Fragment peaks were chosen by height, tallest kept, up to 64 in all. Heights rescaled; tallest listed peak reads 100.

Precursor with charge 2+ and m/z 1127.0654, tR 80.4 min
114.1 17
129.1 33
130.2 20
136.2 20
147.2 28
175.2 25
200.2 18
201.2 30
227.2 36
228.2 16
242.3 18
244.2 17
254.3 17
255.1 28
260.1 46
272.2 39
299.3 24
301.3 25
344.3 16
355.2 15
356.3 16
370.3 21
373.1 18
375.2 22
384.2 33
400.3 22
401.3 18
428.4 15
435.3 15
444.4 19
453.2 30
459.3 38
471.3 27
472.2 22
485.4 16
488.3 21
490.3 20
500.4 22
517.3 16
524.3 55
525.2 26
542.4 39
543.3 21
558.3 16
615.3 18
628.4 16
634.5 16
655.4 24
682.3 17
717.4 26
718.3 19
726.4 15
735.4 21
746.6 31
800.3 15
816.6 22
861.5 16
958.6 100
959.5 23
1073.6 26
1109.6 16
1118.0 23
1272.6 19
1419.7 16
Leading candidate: SLAYTQAVFAQDPDGMVAQIK
Estimated confidence: secure, 99%
Alternative assignments: n/a
Molecular formula: C100H157N25O32S | Calculated monoisotopic mass: 2252.1147 Da | Precursor mass error: +0.7 ppm | Explained intensity: 43% | Source protein: Uncharacterized protein (SPN3US_0025, G5DEB8) | Observed mass: 2252.116 Da
Ion assignments: y1-H2O 129.1 | Imm-Y 136.2 | y1 147.2 | b2 201.2 | y2-H2O 242.3 | a3 244.2 | b3-H2O 254.3 | y2 260.1 | b3 272.2 | y3-H2O 370.3 | b4 435.3 | y4 459.3 | y5 558.3 | b7-H2O 717.4 | b7 735.4 | y7 746.6 | b8-H2O 816.6 | y8 861.5 | y9 958.6 | y9+i 959.5 | y10 1073.6 | precursor-H2O²⁺ 1118.0 | y12 1272.6 | y13 1419.7

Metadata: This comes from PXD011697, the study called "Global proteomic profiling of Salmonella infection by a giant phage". This sample is of Salmonella phage SPN3US origin. Conditions of this sample: material: cells; medium: M9CA medium with glucose. Enzymatic digestion was performed using trypsin. Mass spectrometer used: Orbitrap Fusion Lumos. Low-resolution MS/MS; allow 0.5 m/z on fragment masses.